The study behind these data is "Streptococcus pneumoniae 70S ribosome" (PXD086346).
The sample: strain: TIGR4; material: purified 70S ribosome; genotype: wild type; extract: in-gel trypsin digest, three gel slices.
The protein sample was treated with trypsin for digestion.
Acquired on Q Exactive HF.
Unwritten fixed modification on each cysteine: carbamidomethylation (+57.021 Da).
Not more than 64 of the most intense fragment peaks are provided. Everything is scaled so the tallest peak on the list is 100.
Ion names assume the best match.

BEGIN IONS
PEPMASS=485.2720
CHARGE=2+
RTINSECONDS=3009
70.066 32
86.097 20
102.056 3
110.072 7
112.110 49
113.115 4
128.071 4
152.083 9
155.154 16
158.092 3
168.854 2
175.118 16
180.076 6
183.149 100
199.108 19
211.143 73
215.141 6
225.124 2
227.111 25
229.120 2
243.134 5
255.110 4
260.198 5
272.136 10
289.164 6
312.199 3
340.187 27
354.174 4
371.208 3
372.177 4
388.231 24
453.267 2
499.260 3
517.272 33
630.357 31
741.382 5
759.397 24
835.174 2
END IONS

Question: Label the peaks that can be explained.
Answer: {"y1": 175.118, "y4": 517.272, "y5": 630.357, "b2": 243.134, "b3": 340.187, "b4": 453.267, "y1-NH3": 158.092, "y4-H2O": 499.260, "b2-H2O": 225.124, "a1": 102.056, "a2": 215.141, "imm P": 70.066, "imm L/I": 86.097}

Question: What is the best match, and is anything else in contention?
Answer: ELPIDNIR
Probability: 95%

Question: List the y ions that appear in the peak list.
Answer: y1, y4 and y5.

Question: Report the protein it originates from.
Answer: Lactose phosphotransferase system repressor (lacR-2, A0A0H2UQ38), residues 113 to 120.

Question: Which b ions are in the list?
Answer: b2, b3 and b4.

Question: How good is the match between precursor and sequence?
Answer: The calculated m/z comes out at 485.2718, for an error of +0.4 ppm.